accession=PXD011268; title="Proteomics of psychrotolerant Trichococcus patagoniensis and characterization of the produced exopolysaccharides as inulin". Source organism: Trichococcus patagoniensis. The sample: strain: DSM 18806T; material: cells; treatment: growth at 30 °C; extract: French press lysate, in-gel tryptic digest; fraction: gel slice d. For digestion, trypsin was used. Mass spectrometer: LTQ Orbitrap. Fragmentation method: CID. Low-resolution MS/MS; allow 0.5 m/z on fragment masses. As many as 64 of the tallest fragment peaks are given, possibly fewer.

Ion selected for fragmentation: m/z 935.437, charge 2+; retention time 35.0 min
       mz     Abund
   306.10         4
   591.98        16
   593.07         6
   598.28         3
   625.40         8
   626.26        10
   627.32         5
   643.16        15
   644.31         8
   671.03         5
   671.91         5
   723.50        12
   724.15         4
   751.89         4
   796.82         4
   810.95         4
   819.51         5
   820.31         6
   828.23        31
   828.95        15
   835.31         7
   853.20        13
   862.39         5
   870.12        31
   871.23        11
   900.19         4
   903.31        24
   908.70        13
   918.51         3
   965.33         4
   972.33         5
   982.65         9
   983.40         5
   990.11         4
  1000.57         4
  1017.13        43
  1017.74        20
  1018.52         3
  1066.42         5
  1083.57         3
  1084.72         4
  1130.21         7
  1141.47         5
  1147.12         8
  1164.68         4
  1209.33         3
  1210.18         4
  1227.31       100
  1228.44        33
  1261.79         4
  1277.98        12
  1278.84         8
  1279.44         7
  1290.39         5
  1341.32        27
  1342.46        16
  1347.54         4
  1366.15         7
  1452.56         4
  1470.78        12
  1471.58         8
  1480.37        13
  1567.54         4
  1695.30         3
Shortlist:
1. TLGQENPIFM[+15.9949]MSDSGAR: 80%
2. TLGQENPIFMM[+15.9949]SDSGAR: 5%
Too few site-determining ions to place the modification firmly.
Taxon: Trichococcus patagoniensis
Marked peaks, taking the likeliest candidate: {"591.98": "y6", "870.12": "y8", "1017.13": "y9", "1227.31": "y11", "1341.32": "y12", "671.03": "y12 2+", "828.23": "y15 2+", "643.16": "b6", "853.20": "b8", "1480.37": "b13", "1567.54": "b14", "1209.33": "y11-H2O", "1210.18": "y11-NH3", "626.26": "b6-NH3", "835.31": "b8-H2O", "1347.54": "b12-H2O", "972.33": "a9", "593.07": "y6 13C", "644.31": "b6 13C", "871.23": "y8 13C", "1228.44": "y11 13C", "1342.46": "y12 13C"}